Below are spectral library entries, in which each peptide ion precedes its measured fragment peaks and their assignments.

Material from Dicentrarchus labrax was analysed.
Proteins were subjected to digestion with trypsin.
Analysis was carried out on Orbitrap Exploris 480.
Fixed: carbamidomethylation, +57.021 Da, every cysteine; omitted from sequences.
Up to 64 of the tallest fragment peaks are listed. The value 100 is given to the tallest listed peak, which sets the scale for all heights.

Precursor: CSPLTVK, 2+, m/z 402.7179
129.066   5
129.102   17 <y1-H2O>
130.086   11 <y1-NH3>
131.118   4
133.043   7 <a1>
143.082   4
147.113   24 <y1>
155.082   2
157.061   10
157.134   100
159.077   2
172.108   2
175.053   4
175.119   3
185.038   2
185.129   21
191.086   3
200.103   3
203.049   4
211.145   2
212.103   4
220.074   15 <a2>
230.114   4
242.152   4
246.182   2 <y2>
248.071   5 <b2>
260.197   7
279.187   5 <y5++>
288.205   6
294.179   4
300.181   4
300.681   11
312.193   5
313.150   3
313.190   3
315.200   3
323.138   4
331.234   5
340.161   4
341.147   9
343.199   3
347.230   7 <y3>
358.171   4
359.176   4
366.228   3
371.693   2
393.253   2
393.713   3 <p-H2O++>
418.267   10
454.245   3
460.312   3 <y4>
471.259   3
489.303   17
490.307   25
539.358   2 <y5-H2O>
557.366   27 <y5>
587.342   4
599.354   4
600.344   22
601.339   33
617.364   14
618.363   48
644.401   5 <y6>
731.451   4
Estimated probability: 99%

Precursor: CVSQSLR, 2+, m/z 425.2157
129.102   9
130.086   2
133.043   16 <a1>
136.076   2
141.102   9
144.011   1
147.113   3
158.092   2 <y1-NH3>
161.038   4
169.097   6
169.133   1
173.129   1 <internal-SL-CO>
175.070   1
175.087   1
175.119   13 <y1>
182.129   2
183.112   1 <internal-SL-H2O>
187.090   6
201.065   1
201.123   2 <internal-SL>
209.103   2
210.124   2
214.101   4
215.085   15
216.096   3
232.111   85 <a2>
234.107   2
243.079   1
260.107   9 <b2>
271.176   1 <y2-NH3>
285.119   1 <internal-SQS-H2O>
288.203   2 <y2>
303.129   2 <internal-SQS>
330.111   1
339.166   3
341.703   5
347.137   2 <b3>
358.210   3 <y3-NH3>
363.666   1
367.213   1
375.237   10 <y3>
398.204   1
399.679   1
407.691   1
408.192   1
416.211   5 <p-H2O++>
474.304   1
486.267   3 <y4-NH3>
490.223   1
503.294   8 <y4>
517.350   2
545.339   3
555.291   1
560.317   1
566.295   2
572.318   3 <y5-H2O>
573.303   5 <y5-NH3>
584.307   2
590.326   100 <y5>
607.266   2
646.392   1
682.404   2
689.394   12 <y6>
738.310   1
Estimated probability: 99%